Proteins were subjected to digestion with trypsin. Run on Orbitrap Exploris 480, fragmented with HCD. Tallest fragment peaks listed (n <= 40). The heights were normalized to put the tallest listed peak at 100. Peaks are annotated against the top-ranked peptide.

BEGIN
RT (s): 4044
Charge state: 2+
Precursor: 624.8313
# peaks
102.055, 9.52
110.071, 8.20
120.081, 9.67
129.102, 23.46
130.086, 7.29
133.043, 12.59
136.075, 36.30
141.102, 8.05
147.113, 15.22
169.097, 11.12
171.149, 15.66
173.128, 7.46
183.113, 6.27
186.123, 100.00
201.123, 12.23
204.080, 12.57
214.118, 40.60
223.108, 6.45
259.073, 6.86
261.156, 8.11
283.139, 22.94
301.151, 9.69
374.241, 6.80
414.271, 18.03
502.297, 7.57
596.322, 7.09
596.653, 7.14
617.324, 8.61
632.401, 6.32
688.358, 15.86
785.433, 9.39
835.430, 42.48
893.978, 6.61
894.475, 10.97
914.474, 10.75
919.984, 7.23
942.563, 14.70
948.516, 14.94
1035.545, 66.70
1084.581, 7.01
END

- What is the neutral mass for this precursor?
  1247.648 Da, where the mass equals 2 times (m/z − 1.00728).

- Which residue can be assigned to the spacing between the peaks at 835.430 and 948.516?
  Gap of 113.086 observed, consistent with residue mass 113.084 for leucine or isoleucine (L/I).

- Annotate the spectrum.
  147.113: y1 +K, 261.156: y2 +N, 374.241: y3 +L, 502.297: y4 +Q, 617.324: y5 +D, 688.358: y6 +A, 835.430: y7 +F, 948.516: y8 +I, 1035.545: y9 +S, 214.118: b2 +NV, 301.151: b3 +S, 129.102: y1-H2O, 130.086: y1-NH3, 283.139: b3-H2O, 186.123: a2, 173.128: int SI-CO, 183.113: int SI-H2O, 201.123: int SI, 120.081: imm F

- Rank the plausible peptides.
  1. NVSIFADQLNK: confident, 99%

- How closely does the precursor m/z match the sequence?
  m/z (calc) = 624.8328; error = -2.4 ppm.

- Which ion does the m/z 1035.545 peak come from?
  m/z 1035.545: y9, the last 9 residues (SIFADQLNK), charge 1+.

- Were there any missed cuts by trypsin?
  No.